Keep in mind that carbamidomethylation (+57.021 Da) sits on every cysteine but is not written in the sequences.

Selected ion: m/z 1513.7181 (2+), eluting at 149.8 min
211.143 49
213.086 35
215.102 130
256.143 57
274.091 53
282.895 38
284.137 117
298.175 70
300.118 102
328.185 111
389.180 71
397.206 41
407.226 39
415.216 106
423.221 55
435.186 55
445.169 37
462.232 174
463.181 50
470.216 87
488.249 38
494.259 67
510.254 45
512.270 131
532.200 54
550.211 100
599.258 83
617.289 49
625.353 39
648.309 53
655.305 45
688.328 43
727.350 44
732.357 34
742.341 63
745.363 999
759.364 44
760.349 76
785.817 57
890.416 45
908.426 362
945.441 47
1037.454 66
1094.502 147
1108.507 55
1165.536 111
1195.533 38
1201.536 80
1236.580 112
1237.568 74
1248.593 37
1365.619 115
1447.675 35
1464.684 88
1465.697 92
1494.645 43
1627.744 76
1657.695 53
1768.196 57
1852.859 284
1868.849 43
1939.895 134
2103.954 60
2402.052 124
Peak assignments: {"211.143": "int(PL)", "213.086": "int(PD)", "215.102": "b2", "256.143": "int(PW-CO)", "284.137": "int(PW)", "298.175": "int(ISP)", "300.118": "int(PDS)", "328.185": "b3", "389.180": "int(PQY)", "397.206": "b4-H2O", "415.216": "b4", "423.221": "int(PLPD)", "435.186": "int(SYSP)", "462.232": "y3", "463.181": "int(PDSY)", "470.216": "int(PWW)", "488.249": "int(PQYV)", "494.259": "b5-H2O", "510.254": "int(PLPDS)", "512.270": "b5", "550.211": "int(PDSYS)", "599.258": "int(PWWE)", "617.289": "int(PQYVE)", "625.353": "b6", "648.309": "y4", "688.328": "int(PQYVEA)", "727.350": "y5-H2O", "745.363": "y5", "890.416": "y6-H2O", "908.426": "y6", "1094.502": "y7", "1165.536": "y8", "1201.536": "y19 2+", "1236.580": "y9", "1365.619": "y10", "1447.675": "y11-NH3", "1464.684": "y11", "1465.697": "y11 M+1", "1627.744": "y12", "1852.859": "y14", "1939.895": "y15", "2402.052": "y19"}
Putative peptide: DVISPLPDSYSPQYVEAAWYPWWEK
Confidence: 99%
Molecular formula: C146H196N30O41
Calculated mass: 3025.4174 Da
Precursor mass error: +1.4 ppm
Bonds covered: 17 of 24
Protein's organism: Sparus aurata

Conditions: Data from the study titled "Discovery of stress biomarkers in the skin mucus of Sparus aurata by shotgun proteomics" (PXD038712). Organism(s): Sparus aurata. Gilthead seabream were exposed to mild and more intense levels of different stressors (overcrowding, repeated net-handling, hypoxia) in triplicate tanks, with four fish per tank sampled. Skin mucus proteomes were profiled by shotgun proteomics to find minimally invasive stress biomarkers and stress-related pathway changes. Recorded for this sample: material: skin mucus; treatment: hypoxia. The protease here was trypsin. Analysis was carried out on Q Exactive.